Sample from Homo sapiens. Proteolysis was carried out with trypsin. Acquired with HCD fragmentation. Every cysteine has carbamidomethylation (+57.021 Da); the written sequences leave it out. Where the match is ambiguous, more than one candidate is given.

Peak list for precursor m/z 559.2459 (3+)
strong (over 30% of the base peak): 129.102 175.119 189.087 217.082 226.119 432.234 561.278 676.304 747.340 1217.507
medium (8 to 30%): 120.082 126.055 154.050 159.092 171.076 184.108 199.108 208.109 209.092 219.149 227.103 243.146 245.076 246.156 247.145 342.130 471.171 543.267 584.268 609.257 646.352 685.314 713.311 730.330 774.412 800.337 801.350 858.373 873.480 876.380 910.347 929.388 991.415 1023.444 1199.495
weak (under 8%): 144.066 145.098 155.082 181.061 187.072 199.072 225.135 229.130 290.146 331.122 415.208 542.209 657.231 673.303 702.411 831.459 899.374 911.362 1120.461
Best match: SQ[+0.9840]NKPEDEADEWAR (prob. 98%)
Elemental formula: C69H102N20O29
Calculated mass: 1674.7122 Da
Bonds covered: 12 of 13
Neutral mass: 1674.716 Da
What each peak is: [(175.119, "y_1"), (246.156, "y_2"), (432.234, "y_3"), (561.278, "y_4"), (676.304, "y_5"), (747.340, "y_6"), (876.380, "y_7"), (991.415, "y_8"), (1120.461, "y_9"), (1217.507, "y_10"), (609.257, "y_10++"), (673.303, "y_11++"), (730.330, "y_12++"), (217.082, "b_2"), (331.122, "b_3"), (685.314, "b_6"), (800.337, "b_7"), (929.388, "b_8"), (229.130, "y_2-NH3"), (415.208, "y_3-NH3"), (208.109, "y_3-NH3++"), (543.267, "y_4-H2O"), (858.373, "y_7-H2O"), (1199.495, "y_10-H2O"), (199.072, "b_2-H2O"), (189.087, "a_2"), (187.072, "int. AD"), (199.108, "int. PE-CO"), (209.092, "int. PE-H2O"), (227.103, "int. PE"), (243.146, "int. NK"), (245.076, "int. ED"), (342.130, "int. PED"), (471.171, "int. PEDE"), (542.209, "int. PEDEA"), (657.231, "int. PEDEAD"), (159.092, "immonium W")]